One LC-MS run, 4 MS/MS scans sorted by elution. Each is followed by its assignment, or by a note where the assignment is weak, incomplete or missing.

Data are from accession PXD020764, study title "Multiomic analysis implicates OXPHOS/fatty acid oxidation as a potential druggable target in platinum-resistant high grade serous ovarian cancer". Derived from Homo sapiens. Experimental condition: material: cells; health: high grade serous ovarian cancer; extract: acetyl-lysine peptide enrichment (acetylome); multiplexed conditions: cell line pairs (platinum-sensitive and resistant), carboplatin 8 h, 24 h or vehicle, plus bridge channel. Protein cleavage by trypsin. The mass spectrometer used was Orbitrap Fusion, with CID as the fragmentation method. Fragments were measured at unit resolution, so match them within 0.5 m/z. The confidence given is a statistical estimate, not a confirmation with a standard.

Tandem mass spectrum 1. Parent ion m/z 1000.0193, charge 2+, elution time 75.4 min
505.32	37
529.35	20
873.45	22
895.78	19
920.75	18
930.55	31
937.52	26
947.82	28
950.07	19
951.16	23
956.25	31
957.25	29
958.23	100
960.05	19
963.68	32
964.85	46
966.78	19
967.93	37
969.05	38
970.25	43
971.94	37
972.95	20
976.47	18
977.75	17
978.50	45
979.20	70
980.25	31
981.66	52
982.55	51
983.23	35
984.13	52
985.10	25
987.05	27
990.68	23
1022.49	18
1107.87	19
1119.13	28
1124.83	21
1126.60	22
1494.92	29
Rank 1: [TMT6plex]-EK[Acetyl]ASWSSLSMDEK[TMT6plex] as its M+1 isotope (35%)
Explained peaks:
* 505.32 = y2
* 529.35 = b2
* 873.45 = b5
* 990.68 = parent-H2O^2+

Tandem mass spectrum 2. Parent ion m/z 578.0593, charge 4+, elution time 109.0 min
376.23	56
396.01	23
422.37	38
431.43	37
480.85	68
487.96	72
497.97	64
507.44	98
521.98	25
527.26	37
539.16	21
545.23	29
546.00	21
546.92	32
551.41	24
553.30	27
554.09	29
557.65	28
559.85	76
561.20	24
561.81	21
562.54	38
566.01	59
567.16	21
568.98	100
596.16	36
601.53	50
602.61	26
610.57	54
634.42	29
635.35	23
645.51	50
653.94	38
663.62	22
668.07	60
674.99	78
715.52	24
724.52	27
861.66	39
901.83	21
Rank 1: [TMT6plex]-AC[Carbamidomethyl]LDTAVENMPSLK[Acetyl]MK[TMT6plex] as its M+1 isotope (99%)
Chemical formula: C93[13C]8H172N22[15N]2O30S3; Calculated monoisotopic mass: 2307.2042 Da; Source protein: Fatty acid synthase (FASN, P49327)
Explained peaks:
* 376.23 = y1
* 396.01 = y4^2+ or b5^2+
* 507.44 = y2
* 545.23 = b8^2+
* 610.57 = y8^2+
* 668.07 = b10^2+
* 674.99 = y9^2+
* 715.52 = y10-H2O^2+
* 724.52 = y10^2+
* 861.66 = b6
* 901.83 = b14^2+

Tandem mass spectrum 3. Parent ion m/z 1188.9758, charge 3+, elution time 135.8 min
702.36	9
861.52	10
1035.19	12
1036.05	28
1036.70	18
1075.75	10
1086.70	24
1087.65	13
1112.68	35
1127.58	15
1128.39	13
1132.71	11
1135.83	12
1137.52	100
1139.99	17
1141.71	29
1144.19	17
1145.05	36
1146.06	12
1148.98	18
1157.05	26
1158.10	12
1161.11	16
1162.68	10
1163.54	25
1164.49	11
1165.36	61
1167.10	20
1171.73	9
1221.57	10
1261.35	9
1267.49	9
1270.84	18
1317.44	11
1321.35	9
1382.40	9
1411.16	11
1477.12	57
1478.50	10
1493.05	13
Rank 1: [TMT6plex]-THLYGSLLYYLQIAQRPDEPDTLEAAK[TMT6plex] as its M+1 isotope (60%)
Explained peaks:
* 861.52 = y6
* 1075.75 = b16^2+
* 1086.70 = a8
* 1144.19 = y18^2+
* 1317.44 = y10
* 1382.40 = y22^2+
* 1411.16 = y23^2+

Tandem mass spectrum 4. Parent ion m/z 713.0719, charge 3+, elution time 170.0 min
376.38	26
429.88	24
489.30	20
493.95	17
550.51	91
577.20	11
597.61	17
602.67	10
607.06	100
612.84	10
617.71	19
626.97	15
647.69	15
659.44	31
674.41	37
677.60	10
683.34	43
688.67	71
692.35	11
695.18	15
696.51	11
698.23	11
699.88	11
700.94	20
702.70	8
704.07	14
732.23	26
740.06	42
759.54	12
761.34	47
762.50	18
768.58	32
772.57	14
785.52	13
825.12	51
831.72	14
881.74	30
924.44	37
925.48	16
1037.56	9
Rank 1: [TMT6plex]-MLLTAVQLLYSPESSVR as its M+1 isotope (99%)
Chemical formula: C93[13C]4H163N22[15N]O28S; Calculated monoisotopic mass: 2135.1863 Da; Source protein: Nucleolar pre-ribosomal-associated protein 1 (URB1, O60287)
Explained peaks:
* 550.51 = b8^2+
* 577.20 = y5
* 607.06 = b9^2+
* 674.41 = y6
* 688.67 = b10^2+
* 732.23 = b11^2+
* 759.54 = b5
* 761.34 = y7
* 762.50 = y7 iso1
* 924.44 = y8
* 925.48 = y8 iso1
* 1037.56 = y9